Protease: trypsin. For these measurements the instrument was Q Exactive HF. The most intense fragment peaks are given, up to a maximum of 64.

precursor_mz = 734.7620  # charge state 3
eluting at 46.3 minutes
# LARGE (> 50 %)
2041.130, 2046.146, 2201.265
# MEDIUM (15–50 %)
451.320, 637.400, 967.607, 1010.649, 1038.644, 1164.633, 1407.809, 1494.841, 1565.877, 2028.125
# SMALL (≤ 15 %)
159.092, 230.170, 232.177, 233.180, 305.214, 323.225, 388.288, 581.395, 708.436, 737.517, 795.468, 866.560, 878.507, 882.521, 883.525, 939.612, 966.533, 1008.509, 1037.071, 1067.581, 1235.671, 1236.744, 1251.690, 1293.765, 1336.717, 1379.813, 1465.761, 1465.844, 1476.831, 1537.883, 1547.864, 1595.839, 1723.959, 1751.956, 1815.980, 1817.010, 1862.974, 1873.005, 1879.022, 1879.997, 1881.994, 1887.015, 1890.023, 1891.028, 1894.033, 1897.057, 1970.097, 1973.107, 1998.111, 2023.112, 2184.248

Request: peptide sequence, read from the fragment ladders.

The 3+ precursor at m/z 734.7620 corresponds to a neutral mass of 2201.264 Da.

The y ions, taken from the C-terminus, build up from water plus a proton (19.018):
y1 451.320: +432.302 = K(+304.21)
y2 637.400: +186.080 = W
y3 708.436: +71.036 = A
y4 795.468: +87.032 = S
y6 966.533: +171.065 = tentatively G + N, order unknown
y7 1067.581: +101.048 = T
y8 1164.633: +97.052 = P
y9 1235.671: +71.038 = A
y10 1336.717: +101.046 = T
y11 1465.761: +129.044 = E
MH+ minus the last y ion: 736.51 = K(+304.21) with the terminal +304.21

Beginning at a proton (1.007), read the b ions from the N-terminus:
b1 737.517: +736.510 = K(+304.21) with the terminal +304.21
b2 866.560: +129.043 = E
b3 967.607: +101.047 = T
b4 1038.644: +71.037 = A
b6 1236.744: +198.100 = tentatively P + T, order unknown
b7 1293.765: +57.021 = G
b8 1407.809: +114.044 = N
b9 1494.841: +87.032 = S
b10 1565.877: +71.036 = A
b11 1751.956: +186.079 = W
Mass difference, last b ion to MH+ minus H2O: 432.30 = K(+304.21)

[TMTpro]-K[TMTpro]ETAPTGNSAWK[TMTpro] is the matched peptide, and its calculated mass is 2201.263 Da.

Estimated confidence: high
Annotated peaks: W immonium 159.092 | intact tag 305.214 | y1 451.320 | y2 637.400 | y3 708.436 | b1 737.517 | y4 795.468 | b2 866.560 | a3 939.612 | y6 966.533 | b3 967.607 | a4 1010.649 | b4 1038.644 | y7 1067.581 | y8 1164.633 | y9 1235.671 | b6 1236.744 | b7 1293.765 | y10 1336.717 | a8 1379.813 | b8 1407.809 | y11 1465.761 | b9-H2O 1476.831 | b9 1494.841 | a10 1537.883 | b10-H2O 1547.864 | b10 1565.877 | a11 1723.959 | b11 1751.956